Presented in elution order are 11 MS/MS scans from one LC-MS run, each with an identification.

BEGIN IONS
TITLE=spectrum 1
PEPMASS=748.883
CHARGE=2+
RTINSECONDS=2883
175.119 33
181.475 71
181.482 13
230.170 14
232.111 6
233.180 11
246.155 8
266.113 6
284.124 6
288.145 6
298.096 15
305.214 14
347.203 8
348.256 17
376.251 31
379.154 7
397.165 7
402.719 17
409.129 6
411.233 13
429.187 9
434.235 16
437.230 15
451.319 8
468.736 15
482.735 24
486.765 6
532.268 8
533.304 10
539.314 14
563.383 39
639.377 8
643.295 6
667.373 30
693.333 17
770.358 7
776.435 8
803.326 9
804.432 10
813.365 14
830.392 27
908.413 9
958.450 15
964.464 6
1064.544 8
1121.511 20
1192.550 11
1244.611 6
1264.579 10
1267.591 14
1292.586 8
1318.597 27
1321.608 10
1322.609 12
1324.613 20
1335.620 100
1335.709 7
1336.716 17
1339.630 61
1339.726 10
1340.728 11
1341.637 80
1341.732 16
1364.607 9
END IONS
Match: (tmtpro)-AYQHC(cam)VSTAR - 99%
Peak labels:
ion	m/z
y1	175.119
y2	246.155
y3	347.203
y4	434.235
y5	533.304
y6	693.333
y7	830.392
y8	958.450
y9	1121.511
b1	376.251
b2	539.314
b3	667.373
b4	804.432
b5	964.464
b5++	482.735
b6++	532.268
y7-NH3	813.365
a1	348.256
a3	639.377
a4	776.435
internal HC(cam)V	397.165
internal YQH	429.187
tag ion	305.214

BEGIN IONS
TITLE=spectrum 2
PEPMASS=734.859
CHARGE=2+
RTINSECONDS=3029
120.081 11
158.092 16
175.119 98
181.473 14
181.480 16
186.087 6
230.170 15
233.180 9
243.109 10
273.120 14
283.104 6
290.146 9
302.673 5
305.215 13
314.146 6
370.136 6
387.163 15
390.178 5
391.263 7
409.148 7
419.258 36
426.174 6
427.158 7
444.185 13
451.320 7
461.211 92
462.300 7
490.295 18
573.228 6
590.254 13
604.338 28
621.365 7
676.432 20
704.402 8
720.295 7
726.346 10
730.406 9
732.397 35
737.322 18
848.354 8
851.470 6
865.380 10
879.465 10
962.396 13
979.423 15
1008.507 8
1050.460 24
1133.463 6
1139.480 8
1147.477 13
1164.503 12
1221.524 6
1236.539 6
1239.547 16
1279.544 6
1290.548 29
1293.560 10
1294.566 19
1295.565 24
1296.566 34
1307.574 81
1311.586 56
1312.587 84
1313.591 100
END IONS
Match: (tmtpro)-NANQFEGNDR - 99%
Peak labels:
ion	m/z
y1	175.119
y2	290.146
y4	461.211
y5	590.254
y6	737.322
y7	865.380
y8	979.423
y9	1050.460
b1	419.258
b2	490.295
b3	604.338
b4	732.397
b5	879.465
b6	1008.507
y1-NH3	158.092
y2-NH3	273.120
y3-NH3	387.163
y4-NH3	444.185
y5-NH3	573.228
y6-NH3	720.295
y7-NH3	848.354
y8-NH3	962.396
a1	391.263
a2	462.300
a4	704.402
a5	851.470
parent-NH3++	726.346
internal AN	186.087
internal NQ	243.109
internal ANQ	314.146
internal NQF	390.178
immonium F	120.081
tag ion	305.215

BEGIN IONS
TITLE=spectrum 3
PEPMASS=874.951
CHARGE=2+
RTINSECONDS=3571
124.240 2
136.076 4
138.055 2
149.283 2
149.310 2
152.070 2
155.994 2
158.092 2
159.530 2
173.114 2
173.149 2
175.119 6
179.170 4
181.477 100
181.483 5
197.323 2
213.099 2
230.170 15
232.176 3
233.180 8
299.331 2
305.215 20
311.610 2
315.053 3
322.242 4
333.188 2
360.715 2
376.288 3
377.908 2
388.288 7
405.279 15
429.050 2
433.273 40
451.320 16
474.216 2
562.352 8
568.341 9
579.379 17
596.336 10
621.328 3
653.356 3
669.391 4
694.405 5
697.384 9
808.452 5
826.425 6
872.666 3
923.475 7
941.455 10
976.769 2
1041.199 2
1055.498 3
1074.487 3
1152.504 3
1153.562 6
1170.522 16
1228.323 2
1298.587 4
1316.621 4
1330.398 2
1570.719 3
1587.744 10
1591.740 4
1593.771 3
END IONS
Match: (tmtpro)-QYTEDNDQK(tmtpro) - 99%
Peak labels:
ion	m/z
y1	451.320
y2	579.379
y3	694.405
y4	808.452
y5	923.475
y7	1153.562
y8	1316.621
b1	433.273
b2	596.336
b3	697.384
b4	826.425
b5	941.455
b6	1055.498
b7	1170.522
b8	1298.587
y2-NH3	562.352
b7-H2O	1152.504
a1	405.279
a2	568.341
a3	669.391
immonium Y	136.076
tag ion	305.215

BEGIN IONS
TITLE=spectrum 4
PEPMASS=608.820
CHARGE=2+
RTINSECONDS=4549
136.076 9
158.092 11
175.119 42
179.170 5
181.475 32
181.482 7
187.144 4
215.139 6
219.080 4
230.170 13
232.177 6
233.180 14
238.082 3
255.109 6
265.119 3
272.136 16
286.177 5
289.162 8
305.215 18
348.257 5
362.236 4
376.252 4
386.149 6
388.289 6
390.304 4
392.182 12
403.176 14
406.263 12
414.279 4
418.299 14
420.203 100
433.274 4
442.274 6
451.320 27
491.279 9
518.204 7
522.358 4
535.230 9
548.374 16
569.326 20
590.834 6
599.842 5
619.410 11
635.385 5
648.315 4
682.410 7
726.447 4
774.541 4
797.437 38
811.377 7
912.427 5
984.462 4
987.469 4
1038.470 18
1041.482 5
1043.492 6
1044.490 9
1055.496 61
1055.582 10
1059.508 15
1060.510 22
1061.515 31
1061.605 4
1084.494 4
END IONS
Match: (tmtpro)-TYLDMNR - 99%
Peak labels:
ion	m/z
y1	175.119
y2	289.162
y3	420.203
y4	535.230
y5	648.315
y6	811.377
b1	406.263
b2	569.326
b3	682.410
b4	797.437
y1-NH3	158.092
y2-NH3	272.136
y3-NH3	403.176
y4-NH3	518.204
internal YLD	392.182
immonium Y	136.076
tag ion	305.215

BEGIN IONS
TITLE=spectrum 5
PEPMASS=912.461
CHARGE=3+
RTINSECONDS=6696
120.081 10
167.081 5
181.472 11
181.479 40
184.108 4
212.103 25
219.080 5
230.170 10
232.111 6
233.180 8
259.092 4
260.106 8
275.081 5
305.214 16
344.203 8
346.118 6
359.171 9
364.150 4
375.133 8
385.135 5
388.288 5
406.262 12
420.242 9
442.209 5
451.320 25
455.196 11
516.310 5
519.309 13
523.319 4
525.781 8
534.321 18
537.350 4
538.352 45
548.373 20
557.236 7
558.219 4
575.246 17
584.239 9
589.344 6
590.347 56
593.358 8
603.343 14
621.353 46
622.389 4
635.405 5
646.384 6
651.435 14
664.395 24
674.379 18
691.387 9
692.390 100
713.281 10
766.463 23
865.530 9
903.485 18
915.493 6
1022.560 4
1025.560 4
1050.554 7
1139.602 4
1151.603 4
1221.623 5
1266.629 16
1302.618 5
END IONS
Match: (tmtpro)-TQSAPNFTDMQANC(cam)VDISK(tmtpro) - 99%
Peak labels:
ion	m/z
y1	451.320
y2	538.352
y3	651.435
y4	766.463
y5	865.530
y6	1025.560
y7	1139.602
b1	406.262
b2	534.321
b3	621.353
b4	692.390
b6	903.485
b7	1050.554
b8	1151.603
b9	1266.629
b2-H2O	516.310
b3-H2O	603.343
b4-H2O	674.379
a3	593.358
a4	664.395
a7	1022.560
internal PN-CO	184.108
internal PN	212.103
internal MQ-CO	232.111
internal MQ	260.106
internal NC(cam)	275.081
internal ANC(cam)	346.118
internal PNF	359.171
internal FTD	364.150
internal DMQ	375.133
internal PNFTD	575.246
immonium F	120.081
tag ion	305.214

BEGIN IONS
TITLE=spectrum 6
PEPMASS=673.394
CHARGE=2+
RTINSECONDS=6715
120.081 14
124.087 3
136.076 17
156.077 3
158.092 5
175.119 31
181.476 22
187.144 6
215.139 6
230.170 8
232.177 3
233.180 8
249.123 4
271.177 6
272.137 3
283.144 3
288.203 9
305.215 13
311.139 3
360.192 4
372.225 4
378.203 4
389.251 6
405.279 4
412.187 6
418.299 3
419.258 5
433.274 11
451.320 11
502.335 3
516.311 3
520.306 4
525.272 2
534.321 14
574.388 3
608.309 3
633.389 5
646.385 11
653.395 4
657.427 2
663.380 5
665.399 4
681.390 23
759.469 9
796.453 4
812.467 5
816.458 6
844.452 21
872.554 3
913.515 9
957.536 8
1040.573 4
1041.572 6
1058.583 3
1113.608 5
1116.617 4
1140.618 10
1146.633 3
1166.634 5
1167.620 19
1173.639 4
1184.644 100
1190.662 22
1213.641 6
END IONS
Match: (tmtpro)-QTFYLTLR - 99%
Peak labels:
ion	m/z
y1	175.119
y2	288.203
y3	389.251
y4	502.335
y5	665.399
y6	812.467
y7	913.515
b1	433.274
b2	534.321
b3	681.390
b4	844.452
b5	957.536
b6	1058.583
y1-NH3	158.092
y2-NH3	271.177
y3-NH3	372.225
b2-H2O	516.311
b3-H2O	663.380
b6-H2O	1040.573
a1	405.279
a3	653.395
a4	816.458
internal YLT-H2O	360.192
internal YLT	378.203
internal TFY	412.187
internal TFYL	525.272
immonium F	120.081
immonium Y	136.076
tag ion	305.215

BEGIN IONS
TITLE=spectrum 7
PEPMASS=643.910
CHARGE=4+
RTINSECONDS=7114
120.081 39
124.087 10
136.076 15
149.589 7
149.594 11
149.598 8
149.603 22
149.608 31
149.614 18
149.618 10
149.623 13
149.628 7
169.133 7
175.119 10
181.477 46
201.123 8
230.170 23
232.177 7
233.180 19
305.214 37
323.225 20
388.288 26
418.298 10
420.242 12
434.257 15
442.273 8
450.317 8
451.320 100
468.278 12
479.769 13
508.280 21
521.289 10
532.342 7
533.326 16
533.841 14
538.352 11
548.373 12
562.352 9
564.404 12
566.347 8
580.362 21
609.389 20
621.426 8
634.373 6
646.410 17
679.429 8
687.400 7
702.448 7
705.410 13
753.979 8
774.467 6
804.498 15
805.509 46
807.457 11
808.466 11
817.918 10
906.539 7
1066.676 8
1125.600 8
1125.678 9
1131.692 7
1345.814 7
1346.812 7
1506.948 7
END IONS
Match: (tmtpro)-ESLK(tmtpro)PATK(tmtpro)PVASK(tmtpro) - 99%
Peak labels:
ion	m/z
y1	451.320
y2	538.352
y3	609.389
y5	805.509
y9	1506.948
y9++	753.979
b1	434.257
b2	521.289
b3	634.373
b4	1066.676
b4++	533.841
internal K(tmtpro)PAT	702.448
tag ion	305.214

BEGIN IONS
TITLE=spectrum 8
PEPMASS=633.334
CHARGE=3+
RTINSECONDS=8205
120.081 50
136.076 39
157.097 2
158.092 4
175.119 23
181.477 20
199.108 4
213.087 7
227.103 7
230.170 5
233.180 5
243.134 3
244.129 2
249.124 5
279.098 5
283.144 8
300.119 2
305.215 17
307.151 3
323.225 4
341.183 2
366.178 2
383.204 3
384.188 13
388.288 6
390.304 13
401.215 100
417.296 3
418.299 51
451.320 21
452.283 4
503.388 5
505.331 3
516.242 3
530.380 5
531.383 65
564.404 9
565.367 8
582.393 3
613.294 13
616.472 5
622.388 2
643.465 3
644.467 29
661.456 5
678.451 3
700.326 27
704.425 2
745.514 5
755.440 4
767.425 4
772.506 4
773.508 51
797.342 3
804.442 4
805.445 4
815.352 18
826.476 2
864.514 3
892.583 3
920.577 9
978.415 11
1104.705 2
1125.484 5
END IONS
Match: (tmtpro)-LLIEFYDSPDPER - 99%
Peak labels:
ion	m/z
y1	175.119
y3	401.215
y4	516.242
y5	613.294
y5++	307.151
y6	700.326
y7	815.352
y8	978.415
y9	1125.484
b1	418.299
b2	531.383
b3	644.467
b4	773.508
b5	920.577
y1-NH3	158.092
y3-H2O	383.204
y3-NH3	384.188
y7-H2O	797.342
a1	390.304
a2	503.388
a3	616.472
a4	745.514
a5	892.583
internal PE-CO	199.108
internal PD	213.087
internal PE	227.103
internal IE	243.134
internal YD	279.098
internal DSP	300.119
immonium F	120.081
immonium Y	136.076
tag ion	305.215

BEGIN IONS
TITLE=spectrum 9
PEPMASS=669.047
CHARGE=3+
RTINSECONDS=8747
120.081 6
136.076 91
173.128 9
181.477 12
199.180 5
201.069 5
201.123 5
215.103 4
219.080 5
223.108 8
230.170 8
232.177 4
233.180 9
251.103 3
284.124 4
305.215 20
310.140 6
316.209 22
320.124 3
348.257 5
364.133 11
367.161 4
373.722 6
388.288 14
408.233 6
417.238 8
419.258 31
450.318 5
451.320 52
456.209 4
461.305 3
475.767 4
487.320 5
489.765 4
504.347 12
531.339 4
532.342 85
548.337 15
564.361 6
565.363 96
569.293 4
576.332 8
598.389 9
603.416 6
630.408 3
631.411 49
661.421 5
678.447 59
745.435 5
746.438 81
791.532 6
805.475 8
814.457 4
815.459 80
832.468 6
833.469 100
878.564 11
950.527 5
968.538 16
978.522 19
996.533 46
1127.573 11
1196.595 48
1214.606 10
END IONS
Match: (tmtpro)-NLVDSYMSIINK(tmtpro) - 99%
Peak labels:
ion	m/z
y1	451.320
y2	565.363
y3	678.447
y4	791.532
y5	878.564
b1	419.258
b2	532.342
b3	631.411
b4	746.438
b5	833.469
b6	996.533
b7	1127.573
b8	1214.606
y2-NH3	548.337
y3-NH3	661.421
b5-H2O	815.459
b6-H2O	978.522
b8-H2O	1196.595
a2	504.347
a3	603.416
a5	805.475
a6	968.538
internal SI-CO	173.128
internal MS-H2O	201.069
internal SI	201.123
internal VD	215.103
internal MS	219.080
internal SY-CO	223.108
internal SY	251.103
immonium Y	136.076
tag ion	305.215

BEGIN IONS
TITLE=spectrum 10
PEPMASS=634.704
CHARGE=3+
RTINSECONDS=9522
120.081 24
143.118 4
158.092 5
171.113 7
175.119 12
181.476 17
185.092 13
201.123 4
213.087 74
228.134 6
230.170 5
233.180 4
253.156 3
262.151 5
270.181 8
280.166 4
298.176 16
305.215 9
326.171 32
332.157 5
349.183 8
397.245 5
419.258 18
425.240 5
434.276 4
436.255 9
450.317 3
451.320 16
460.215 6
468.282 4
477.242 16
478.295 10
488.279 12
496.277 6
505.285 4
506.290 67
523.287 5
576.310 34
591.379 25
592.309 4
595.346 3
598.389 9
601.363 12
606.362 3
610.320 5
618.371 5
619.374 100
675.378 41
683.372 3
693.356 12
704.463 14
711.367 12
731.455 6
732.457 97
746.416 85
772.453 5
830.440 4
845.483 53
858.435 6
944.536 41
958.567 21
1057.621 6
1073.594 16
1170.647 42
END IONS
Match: (tmtpro)-NSLLPDIVAVVQSSR - 99%
Peak labels:
ion	m/z
y1	175.119
y2	262.151
y3	349.183
y4	477.242
y5	576.310
y6	675.378
y7	746.416
y8	845.483
y9	958.567
y10	1073.594
y11	1170.647
b1	419.258
b2	506.290
b3	619.374
b4	732.457
b6	944.536
b7	1057.621
y1-NH3	158.092
y3-NH3	332.157
y4-NH3	460.215
b2-H2O	488.279
b3-H2O	601.363
a2	478.295
a3	591.379
a4	704.463
internal VA-CO	143.118
internal VA	171.113
internal PD-CO	185.092
internal SL	201.123
internal PD	213.087
internal VQ	228.134
internal VAV	270.181
internal LPD	326.171
internal PDIV	425.240
internal PDIVA	496.277
internal PDIVAV	595.346
tag ion	305.215

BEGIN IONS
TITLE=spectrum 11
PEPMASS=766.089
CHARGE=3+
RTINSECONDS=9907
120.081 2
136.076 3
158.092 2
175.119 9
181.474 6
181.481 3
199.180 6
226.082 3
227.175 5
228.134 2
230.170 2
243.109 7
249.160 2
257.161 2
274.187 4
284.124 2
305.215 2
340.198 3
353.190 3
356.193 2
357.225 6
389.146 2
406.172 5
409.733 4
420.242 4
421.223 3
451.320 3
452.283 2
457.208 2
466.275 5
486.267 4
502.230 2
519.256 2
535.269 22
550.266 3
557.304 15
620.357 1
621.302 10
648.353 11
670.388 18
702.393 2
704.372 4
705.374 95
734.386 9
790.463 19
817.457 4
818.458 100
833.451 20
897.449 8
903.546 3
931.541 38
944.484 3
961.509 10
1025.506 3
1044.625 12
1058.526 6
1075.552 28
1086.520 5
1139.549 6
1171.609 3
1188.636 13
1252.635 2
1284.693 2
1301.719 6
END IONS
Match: (tmtpro)-DDIGIILINQYIAEM(ox)VR - 99%
Peak labels:
ion	m/z
y1	175.119
y2	274.187
y3	421.223
y4	550.266
y5	621.302
y6	734.386
y7	897.449
y8	1025.506
y9	1139.549
y10	1252.635
b1	420.242
b2	535.269
b3	648.353
b4	705.374
b5	818.458
b6	931.541
b7	1044.625
y1-NH3	158.092
y2-NH3	257.161
y3-CH4SO	357.225
y4-CH4SO	486.267
y5-CH4SO	557.304
y6-CH4SO	670.388
y7-CH4SO	833.451
y8-CH4SO	961.509
y9-CH4SO	1075.552
y10-CH4SO	1188.636
y11-CH4SO	1301.719
a3	620.357
a5	790.463
a6	903.546
internal II-CO	199.180
internal II	227.175
internal IN	228.134
internal NQ	243.109
internal INQ	356.193
internal NQY	406.172
internal INQY	519.256
immonium Y	136.076
tag ion	305.215

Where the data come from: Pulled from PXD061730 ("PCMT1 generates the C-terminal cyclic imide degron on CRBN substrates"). Organisms in this study: Homo sapiens and Mus musculus. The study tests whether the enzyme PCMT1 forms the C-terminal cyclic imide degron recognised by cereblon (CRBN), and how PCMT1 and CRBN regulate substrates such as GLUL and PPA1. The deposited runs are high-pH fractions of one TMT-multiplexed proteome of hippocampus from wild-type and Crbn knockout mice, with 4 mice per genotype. Proteins were digested with trypsin. Run on Orbitrap Eclipse, fragmented with HCD.